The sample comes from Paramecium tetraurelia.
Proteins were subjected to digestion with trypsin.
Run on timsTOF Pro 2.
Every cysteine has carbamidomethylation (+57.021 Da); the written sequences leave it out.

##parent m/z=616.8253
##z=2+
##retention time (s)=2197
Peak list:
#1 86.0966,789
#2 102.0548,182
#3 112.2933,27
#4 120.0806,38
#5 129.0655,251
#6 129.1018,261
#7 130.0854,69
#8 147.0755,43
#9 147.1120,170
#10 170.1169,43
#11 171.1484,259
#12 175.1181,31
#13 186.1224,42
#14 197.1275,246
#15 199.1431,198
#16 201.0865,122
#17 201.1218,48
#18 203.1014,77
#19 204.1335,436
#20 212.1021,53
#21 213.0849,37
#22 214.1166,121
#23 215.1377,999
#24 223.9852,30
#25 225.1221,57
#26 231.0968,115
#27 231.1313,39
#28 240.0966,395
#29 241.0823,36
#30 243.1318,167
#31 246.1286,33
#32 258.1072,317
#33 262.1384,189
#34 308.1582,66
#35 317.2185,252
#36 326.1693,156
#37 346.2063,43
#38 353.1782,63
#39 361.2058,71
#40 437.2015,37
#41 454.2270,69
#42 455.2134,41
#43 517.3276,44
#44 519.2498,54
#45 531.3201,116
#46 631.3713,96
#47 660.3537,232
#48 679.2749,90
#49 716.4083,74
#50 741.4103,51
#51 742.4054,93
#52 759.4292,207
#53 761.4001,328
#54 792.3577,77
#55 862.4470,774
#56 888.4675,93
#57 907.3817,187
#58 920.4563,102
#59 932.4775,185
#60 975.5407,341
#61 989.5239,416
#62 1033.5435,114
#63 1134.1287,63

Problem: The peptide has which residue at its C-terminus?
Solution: Lysine (K)

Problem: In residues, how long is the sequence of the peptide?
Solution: A total of 11 residues.

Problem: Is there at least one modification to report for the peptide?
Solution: No modification to report.

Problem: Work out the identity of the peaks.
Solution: {"Imm-L/I": 86.0966, "a1": 102.0548, "y1-H2O": 129.1018, "y1-NH3": 130.0854, "y1": 147.1120, "int(IT-H2O)": 197.1275, "int(TT)": 203.1014, "int(TE-H2O)": 213.0849, "int(IT)": 215.1377, "int(TE)": 231.0968, "b2-H2O": 240.0966, "b2-NH3": 241.0823, "b2": 258.1072, "y2": 262.1384, "b3-H2O": 353.1782, "y3": 361.2058, "b4-H2O": 454.2270, "b4-NH3": 455.2134, "y6": 660.3537, "y7": 761.4001, "y8": 862.4470}

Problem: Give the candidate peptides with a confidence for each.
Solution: EQITTEGLVDK
Probability: 0.90

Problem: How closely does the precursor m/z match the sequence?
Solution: +5.2 ppm, based on a calculated m/z of 616.8221.

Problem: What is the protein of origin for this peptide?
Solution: Uncharacterized protein (GSPATT00020288001, A0DU99), residues 73 to 83; the same sequence is also encoded elsewhere (other genes: 2).